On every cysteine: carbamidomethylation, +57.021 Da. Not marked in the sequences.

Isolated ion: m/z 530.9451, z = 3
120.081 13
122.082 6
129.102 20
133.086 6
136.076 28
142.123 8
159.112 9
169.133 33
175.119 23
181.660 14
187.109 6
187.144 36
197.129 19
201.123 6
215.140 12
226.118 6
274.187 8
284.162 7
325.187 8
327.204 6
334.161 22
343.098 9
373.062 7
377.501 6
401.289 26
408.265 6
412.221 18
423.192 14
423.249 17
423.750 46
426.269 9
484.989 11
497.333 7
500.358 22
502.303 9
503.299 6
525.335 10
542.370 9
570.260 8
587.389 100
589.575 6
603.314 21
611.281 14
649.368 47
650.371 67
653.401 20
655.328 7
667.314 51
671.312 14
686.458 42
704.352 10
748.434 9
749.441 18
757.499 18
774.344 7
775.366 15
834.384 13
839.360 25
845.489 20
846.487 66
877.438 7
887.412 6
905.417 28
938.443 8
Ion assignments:
- y3, 423.192
- y4, 570.260
- y5, 667.314
- y5^2, 334.161
- y7, 839.360
- b4, 426.269
- b5, 525.335
- b6, 653.401
- b6^2, 327.204
- y1-H2O, 129.102
- y5-CH4SO, 603.314
- y7-CH4SO, 775.366
- b4-H2O, 408.265
- imm F, 120.081
Leading candidate: KLPSVQVGDPFM(ox)EK (prob. 0.99)
Precursor error: +0.7 ppm
Matched intensity: 21%
Bond coverage: 7 of 13
Species: Mycobacterium tuberculosis
Probably mixed in: ITPVFVEVR (2+, m/z 530.31): y1 175.119, b2 215.140, y2 274.187, y4 502.303, y5 649.368, y6 748.434, y7 845.489

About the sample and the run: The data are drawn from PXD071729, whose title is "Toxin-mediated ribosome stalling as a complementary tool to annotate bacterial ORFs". Material from Mycobacterium tuberculosis H37Rv was analysed. Proteins were cut into peptides with trypsin. The experiment used Orbitrap Eclipse as its mass spectrometer.